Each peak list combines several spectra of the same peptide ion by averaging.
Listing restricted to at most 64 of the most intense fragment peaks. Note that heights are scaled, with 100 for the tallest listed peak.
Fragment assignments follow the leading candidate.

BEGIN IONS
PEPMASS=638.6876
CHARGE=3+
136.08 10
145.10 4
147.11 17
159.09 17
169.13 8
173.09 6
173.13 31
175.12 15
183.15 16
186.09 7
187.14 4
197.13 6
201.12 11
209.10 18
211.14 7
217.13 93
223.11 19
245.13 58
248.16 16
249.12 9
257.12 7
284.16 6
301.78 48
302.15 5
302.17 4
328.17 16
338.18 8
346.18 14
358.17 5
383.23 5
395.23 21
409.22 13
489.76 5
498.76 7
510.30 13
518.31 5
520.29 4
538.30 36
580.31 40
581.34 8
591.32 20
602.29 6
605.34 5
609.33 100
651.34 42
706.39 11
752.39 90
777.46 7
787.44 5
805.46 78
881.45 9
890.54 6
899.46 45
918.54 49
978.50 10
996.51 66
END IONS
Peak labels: 145.10 internal TA-CO; 147.11 y1; 169.13 internal PV-CO; 173.09 internal TA; 173.13 a2; 183.15 internal LP-CO; 186.09 internal GQ; 197.13 internal PV; 201.12 b2; 209.10 internal HA; 211.14 internal LP; 217.13 internal PF-CO; 245.13 internal PF; 248.16 y2; 249.12 internal FT; 257.12 internal AGQ; 284.16 b3-H2O; 302.17 b3; 328.17 internal PFT-H2O; 338.18 internal TVH; 346.18 internal PFT; 358.17 internal TAGQ; 383.23 b4-H2O; 395.23 y3; 409.22 internal TVHA; 489.76 y9-H2O++; 498.76 y9++; 510.30 a5; 520.29 b5-H2O; 538.30 b5; 580.31 y5; 581.34 a6; 591.32 b6-H2O; 602.29 internal PFTAGQ; 609.33 b6; 651.34 y6; 706.39 b7; 752.39 y7; 777.46 a8; 787.44 b8-H2O; 805.46 b8; 881.45 y8-H2O; 890.54 a9; 899.46 y8; 918.54 b9; 978.50 y9-H2O; 996.51 y9
Top candidate: SLTVHAPVLPFTAGQFTK
P(correct): 0.99
Other candidates: none
Elemental formula: C90H140N22O24 | Explained intensity: 89%

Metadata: Species of origin: Escherichia coli. Fragmentation mode: HCD.